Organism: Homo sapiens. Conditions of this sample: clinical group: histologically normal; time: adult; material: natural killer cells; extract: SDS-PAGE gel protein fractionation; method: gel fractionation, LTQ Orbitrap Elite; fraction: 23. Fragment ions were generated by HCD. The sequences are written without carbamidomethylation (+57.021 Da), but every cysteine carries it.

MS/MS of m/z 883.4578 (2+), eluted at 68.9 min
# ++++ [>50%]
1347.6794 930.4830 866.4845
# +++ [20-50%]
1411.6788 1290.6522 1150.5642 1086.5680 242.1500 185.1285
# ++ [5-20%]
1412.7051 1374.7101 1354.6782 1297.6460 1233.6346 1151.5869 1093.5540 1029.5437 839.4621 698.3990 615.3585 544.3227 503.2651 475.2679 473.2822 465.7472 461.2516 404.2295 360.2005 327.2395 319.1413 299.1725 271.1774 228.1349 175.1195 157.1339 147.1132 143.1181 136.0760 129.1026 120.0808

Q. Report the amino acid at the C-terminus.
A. Arginine, written R.

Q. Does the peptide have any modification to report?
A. Yes, report oxidation on M12.

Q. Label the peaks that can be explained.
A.
m/z 175.12: y1
m/z 360.20: y3
m/z 473.28: y4
m/z 544.32: y5
m/z 615.36: y6
m/z 930.48: y9
m/z 465.75: y9²⁺
m/z 1093.55: y10
m/z 1150.56: y11
m/z 1297.65: y12
m/z 1354.68: y13
m/z 1411.68: y14
m/z 185.13: b2
m/z 242.15: b3
m/z 698.40: y7-CH4SO
m/z 866.48: y9-CH4SO
m/z 1029.54: y10-CH4SO
m/z 1086.57: y11-CH4SO
m/z 1233.63: y12-CH4SO
m/z 1347.68: y14-CH4SO
m/z 157.13: a2
m/z 228.13: internal-IN
m/z 299.17: internal-AIN
m/z 319.14: internal-GGFG
m/z 120.08: Imm-F
m/z 136.08: Imm-Y

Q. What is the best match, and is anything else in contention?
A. ALGIGGFGYPAM[+15.9949]AAINAR
Confidence in the match: high
Next best: nothing close

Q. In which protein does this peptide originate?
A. Protein disulfide-isomerase A6 (PDIA6, Q15084), residues 348 to 365.

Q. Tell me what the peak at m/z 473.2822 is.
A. The peak at m/z 473.2822 is the ion y4, which here means the last 4 residues (INAR), charge 1+.

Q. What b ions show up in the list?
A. b2 and b3.